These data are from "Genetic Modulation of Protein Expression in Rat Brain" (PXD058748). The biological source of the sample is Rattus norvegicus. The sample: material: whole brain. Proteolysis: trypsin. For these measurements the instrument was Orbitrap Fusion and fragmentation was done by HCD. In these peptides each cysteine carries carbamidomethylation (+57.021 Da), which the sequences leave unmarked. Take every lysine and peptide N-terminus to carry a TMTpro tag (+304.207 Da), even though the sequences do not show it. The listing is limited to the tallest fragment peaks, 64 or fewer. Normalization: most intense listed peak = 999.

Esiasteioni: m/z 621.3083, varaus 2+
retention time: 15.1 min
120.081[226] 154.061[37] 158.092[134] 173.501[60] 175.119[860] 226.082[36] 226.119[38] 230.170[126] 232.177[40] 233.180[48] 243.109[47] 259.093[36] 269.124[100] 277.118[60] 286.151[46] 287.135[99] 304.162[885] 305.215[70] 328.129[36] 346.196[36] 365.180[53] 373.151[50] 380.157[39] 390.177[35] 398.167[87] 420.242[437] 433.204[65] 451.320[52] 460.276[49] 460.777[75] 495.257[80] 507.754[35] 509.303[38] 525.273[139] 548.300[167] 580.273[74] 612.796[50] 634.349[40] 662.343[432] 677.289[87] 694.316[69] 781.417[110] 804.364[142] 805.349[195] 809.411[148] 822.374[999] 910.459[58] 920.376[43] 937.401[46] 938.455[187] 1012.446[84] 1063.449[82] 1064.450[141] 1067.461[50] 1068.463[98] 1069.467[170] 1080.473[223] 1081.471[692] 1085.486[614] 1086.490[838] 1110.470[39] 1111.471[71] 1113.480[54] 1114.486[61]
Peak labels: 120.08 = imm(F) | 158.09 = y1-NH3 | 175.12 = y1 | 243.11 = int. QN | 259.09 = int. EE | 277.12 = int. FE | 286.15 = y2-H2O | 287.14 = y2-NH3 | 304.16 = y2 | 305.22 = intact tag | 390.18 = int. QNF | 420.24 = b1 | 433.20 = y3 | 548.30 = b2 | 580.27 = y4 | 612.80 = precursor-NH3²⁺ | 634.35 = a3 | 662.34 = b3 | 677.29 = y5-NH3 | 694.32 = y5 | 781.42 = a4 | 804.36 = y6-H2O | 805.35 = y6-NH3 | 809.41 = b4 | 822.37 = y6 | 910.46 = a5 | 938.46 = b5
Best candidate: DQNFEER
Probability correct: 99%
Close rivals: none close
Molecular formula: C46[13C]7H81N13[15N]2O19
Share of listed intensity explained: 56%
Bond coverage: 6 of 6
From protein: Jouberin (Ahi1, Q6DTM3)